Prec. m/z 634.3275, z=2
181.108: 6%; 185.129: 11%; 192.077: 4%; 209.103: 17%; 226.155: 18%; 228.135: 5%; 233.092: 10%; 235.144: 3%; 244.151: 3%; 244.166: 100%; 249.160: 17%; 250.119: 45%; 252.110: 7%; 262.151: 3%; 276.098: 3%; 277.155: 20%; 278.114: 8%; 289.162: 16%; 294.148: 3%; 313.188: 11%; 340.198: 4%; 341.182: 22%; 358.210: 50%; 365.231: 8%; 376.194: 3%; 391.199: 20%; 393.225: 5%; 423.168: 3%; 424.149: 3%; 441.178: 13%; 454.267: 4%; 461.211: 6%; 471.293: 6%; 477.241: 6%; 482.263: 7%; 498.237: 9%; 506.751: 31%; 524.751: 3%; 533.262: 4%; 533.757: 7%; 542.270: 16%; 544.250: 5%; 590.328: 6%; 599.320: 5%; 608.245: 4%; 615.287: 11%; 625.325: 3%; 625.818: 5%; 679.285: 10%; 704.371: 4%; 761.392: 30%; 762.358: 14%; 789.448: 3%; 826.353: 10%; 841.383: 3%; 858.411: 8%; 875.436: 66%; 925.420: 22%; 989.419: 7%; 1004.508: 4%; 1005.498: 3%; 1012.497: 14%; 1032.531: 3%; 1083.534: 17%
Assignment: AIAHNGNLTNSR - 0.99
Share of listed intensity explained: 32%
Bonds covered: 9 of 11
Source protein: Amidophosphoribosyltransferase (purF, Q8KFL3)
Taxon: Chlorobaculum tepidum
Precursor neutral mass: 1266.640 Da
Peptide ends: one end was not made by the enzyme
Order not shown by the fragments: A1-I2, S11-R12
Fragment assignments: 875.436 y8, 506.751 y9++, 761.392 y7, 1083.534 y10, 542.270 y10++, 1012.497 y9, 185.129 b2, 498.237 y9-NH3++, 365.231 a4, 858.411 y8-NH3, 533.757 y10-NH3++, 477.241 y4, 590.328 y5, 393.225 b4, 625.818 prec-NH3++, 704.371 y6, 533.262 y10-H2O++, 376.194 y3, 262.151 y2, 625.325 prec-H2O++

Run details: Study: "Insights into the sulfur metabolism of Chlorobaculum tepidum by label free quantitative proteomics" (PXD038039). Species of origin: Chlorobaculum tepidum TLS. Peptides were generated by digestion with trypsin. Fragmentation | HCD.